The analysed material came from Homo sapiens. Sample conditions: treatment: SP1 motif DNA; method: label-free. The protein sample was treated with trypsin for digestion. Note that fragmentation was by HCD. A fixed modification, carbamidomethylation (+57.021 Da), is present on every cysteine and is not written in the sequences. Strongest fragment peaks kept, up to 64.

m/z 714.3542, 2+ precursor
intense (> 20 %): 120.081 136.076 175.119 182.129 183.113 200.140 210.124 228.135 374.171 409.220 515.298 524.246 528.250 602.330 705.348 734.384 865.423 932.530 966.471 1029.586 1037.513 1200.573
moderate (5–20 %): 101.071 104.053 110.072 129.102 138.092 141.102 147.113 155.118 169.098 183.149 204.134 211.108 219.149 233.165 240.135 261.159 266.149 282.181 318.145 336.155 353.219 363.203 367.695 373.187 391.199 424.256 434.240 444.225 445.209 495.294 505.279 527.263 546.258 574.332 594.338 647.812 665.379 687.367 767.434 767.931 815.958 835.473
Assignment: QVYATMPIN(+0.98)SFR [99%]
Mods: deamidation on N9
Error: +1.7 ppm
Protein's organism: Homo sapiens
Measured neutral mass: 1426.694 Da
Order not fixed by the main ion series: Q1-V2, P7-I8, S10-F11
Fragment assignments:
mz,ion
175.12,y1
409.22,y3
524.25,y4
734.38,y6
367.70,y6++
865.42,y7
966.47,y8
1037.51,y9
1200.57,y10
228.14,b2
391.20,b3
210.12,b2-H2O
211.11,b2-NH3
373.19,b3-H2O
374.17,b3-NH3
444.23,b4-H2O
445.21,b4-NH3
546.26,b5-NH3
101.07,a1
200.14,a2
363.20,a3
705.35,p-H2O++
318.15,int. YAT-H2O
336.16,int. YAT
104.05,imm. M
120.08,imm. F
136.08,imm. Y